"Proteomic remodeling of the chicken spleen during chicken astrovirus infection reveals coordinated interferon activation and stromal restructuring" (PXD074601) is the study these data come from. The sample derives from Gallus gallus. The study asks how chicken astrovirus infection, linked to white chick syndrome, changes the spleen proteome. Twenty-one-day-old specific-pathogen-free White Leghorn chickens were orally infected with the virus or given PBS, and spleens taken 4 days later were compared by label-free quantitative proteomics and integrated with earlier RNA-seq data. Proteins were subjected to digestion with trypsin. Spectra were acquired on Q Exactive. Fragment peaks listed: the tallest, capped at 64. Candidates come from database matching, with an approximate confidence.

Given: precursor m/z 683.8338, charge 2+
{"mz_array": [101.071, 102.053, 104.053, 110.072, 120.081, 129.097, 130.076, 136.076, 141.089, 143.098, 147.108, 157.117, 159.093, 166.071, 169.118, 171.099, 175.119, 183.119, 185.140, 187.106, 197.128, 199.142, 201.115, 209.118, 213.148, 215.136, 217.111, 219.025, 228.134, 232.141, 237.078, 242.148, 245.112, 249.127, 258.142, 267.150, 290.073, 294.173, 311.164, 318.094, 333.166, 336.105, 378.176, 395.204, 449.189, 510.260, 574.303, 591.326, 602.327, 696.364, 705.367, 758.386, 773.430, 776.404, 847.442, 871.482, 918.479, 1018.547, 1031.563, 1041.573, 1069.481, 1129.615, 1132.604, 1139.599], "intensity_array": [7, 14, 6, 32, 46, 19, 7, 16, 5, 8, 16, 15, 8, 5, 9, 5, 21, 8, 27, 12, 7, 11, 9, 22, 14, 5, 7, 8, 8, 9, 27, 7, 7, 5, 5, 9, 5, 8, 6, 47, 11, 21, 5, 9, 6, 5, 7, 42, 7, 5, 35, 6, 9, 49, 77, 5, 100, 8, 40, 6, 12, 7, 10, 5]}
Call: C(+45.99)SVLAAANPVYGR (99%)
Formula: C58H95N17O17S2; Calculated mass: 1365.6533 Da; Mass error: -0.2 ppm; Intensity explained: 51%; Backbone bonds with an ion: 9 of 12; From protein: DNA replication licensing factor MCM3 (MCM3, Q5ZMN2); Location: 447-459; Measured neutral mass: 1365.653 Da
What each peak is: 136.076 [Imm-Y], 175.119 [y1], 187.106 [internal SV], 197.128 [internal PV], 219.025 [b2-18], 232.141 [y2], 318.094 [b3-18], 336.105 [b3], 378.176 [y3-17], 395.204 [y3], 449.189 [b4], 574.303 [y5-17], 591.326 [y5], 705.367 [y6], 776.404 [y7], 847.442 [y8], 918.479 [y9], 1031.563 [y10]